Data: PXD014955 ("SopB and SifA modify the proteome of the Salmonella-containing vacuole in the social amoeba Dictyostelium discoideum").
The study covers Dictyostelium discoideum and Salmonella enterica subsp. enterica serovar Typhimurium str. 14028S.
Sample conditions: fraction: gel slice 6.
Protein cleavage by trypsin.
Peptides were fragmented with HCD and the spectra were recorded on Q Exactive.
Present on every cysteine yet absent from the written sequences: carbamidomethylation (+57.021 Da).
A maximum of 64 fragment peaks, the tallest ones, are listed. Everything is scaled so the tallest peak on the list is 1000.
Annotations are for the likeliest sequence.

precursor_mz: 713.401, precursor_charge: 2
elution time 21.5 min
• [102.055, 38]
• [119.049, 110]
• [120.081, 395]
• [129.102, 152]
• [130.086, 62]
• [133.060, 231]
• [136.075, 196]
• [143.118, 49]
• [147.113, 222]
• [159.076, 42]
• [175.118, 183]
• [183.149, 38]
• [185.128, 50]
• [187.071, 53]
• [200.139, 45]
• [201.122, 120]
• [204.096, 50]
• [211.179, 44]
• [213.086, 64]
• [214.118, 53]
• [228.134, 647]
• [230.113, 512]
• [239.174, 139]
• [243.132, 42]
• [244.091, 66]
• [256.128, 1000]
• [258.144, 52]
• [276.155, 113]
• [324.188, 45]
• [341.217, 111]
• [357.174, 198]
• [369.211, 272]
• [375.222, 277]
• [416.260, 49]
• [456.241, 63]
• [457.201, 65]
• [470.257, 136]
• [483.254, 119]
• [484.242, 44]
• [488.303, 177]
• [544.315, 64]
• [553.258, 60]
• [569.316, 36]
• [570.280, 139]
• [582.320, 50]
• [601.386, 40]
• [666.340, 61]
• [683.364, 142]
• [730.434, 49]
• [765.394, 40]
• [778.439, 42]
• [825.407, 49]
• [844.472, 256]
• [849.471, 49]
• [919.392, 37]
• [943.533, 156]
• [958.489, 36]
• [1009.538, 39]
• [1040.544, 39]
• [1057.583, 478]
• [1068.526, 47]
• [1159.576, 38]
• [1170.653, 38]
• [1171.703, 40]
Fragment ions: 147.113 -> y1 +K | 276.155 -> y2 +E | 375.222 -> y3 +V | 488.303 -> y4 +I | 601.386 -> y5 +L | 730.434 -> y6 +E | 844.472 -> y7 +N | 943.533 -> y8 +V | 1057.583 -> y9 +N | 1170.653 -> y10 +I | 256.128 -> b2 +[Formyl]-NI | 369.211 -> b3 +I | 483.254 -> b4 +N | 582.320 -> b5 +V | 825.407 -> b7 +NE | 129.102 -> y1-H2O | 130.086 -> y1-NH3 | 258.144 -> y2-H2O | 1040.544 -> y9-NH3 | 228.134 -> a2 | 341.217 -> a3 | 214.118 -> int. NV | 243.132 -> int. EL | 244.091 -> int. NE | 357.174 -> int. NEL | 456.241 -> int. VNEL | 457.201 -> int. NVNE | 470.257 -> int. NELI | 102.055 -> immonium E
Top hit: [Formyl]-NIINVNELIVEK (fairly high)
Elemental formula: C63H108N16O21; Monoisotopic mass: 1424.7875 Da; Matched intensity: 60%; Bond coverage: 10 of 11; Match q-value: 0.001; Source protein: Branched-chain-amino-acid aminotransferase (bcaA, Q54N47); Measured neutral mass: 1424.787 Da; Order not shown by the fragments: N1-I2